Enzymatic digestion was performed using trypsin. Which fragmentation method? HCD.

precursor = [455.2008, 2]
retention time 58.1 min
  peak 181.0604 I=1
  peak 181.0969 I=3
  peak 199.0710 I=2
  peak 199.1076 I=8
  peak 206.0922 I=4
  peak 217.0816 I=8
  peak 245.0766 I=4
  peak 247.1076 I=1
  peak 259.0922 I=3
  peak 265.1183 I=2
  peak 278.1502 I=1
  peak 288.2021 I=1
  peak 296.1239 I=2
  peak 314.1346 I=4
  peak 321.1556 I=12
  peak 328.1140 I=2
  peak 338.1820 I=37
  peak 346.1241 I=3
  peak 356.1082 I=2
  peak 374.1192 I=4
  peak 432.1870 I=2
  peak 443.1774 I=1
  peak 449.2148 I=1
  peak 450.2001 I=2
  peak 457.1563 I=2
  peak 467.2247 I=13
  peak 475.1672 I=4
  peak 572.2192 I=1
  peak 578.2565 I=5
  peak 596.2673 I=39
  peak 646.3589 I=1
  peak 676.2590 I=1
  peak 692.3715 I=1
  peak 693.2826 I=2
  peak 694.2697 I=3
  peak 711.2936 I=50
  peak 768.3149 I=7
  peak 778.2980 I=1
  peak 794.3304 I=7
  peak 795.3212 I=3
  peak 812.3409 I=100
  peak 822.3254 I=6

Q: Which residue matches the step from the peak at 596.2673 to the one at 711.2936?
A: The residue matching the gap of 115.0263 is aspartate (D), residue mass 115.0269.

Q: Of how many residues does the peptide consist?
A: 7 amino acid residues.

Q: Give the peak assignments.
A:
181.0969	b2-H2O
199.0710	internal TD-H2O
199.1076	b2
217.0816	internal TD
245.0766	internal DE
259.0922	internal EE
296.1239	b3-H2O
314.1346	b3
321.1556	y2-NH3
328.1140	internal TDE-H2O
338.1820	y2
346.1241	internal TDE
356.1082	internal DEE-H2O
374.1192	internal DEE
443.1774	b4
449.2148	y3-H2O
450.2001	y3-NH3
467.2247	y3
475.1672	internal TDEE
572.2192	b5
578.2565	y4-H2O
596.2673	y4
693.2826	y5-H2O
694.2697	y5-NH3
711.2936	y5
794.3304	y6-H2O
795.3212	y6-NH3
812.3409	y6

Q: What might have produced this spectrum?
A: PTDEEYR
ID confidence: confident
Competing matches: none in contention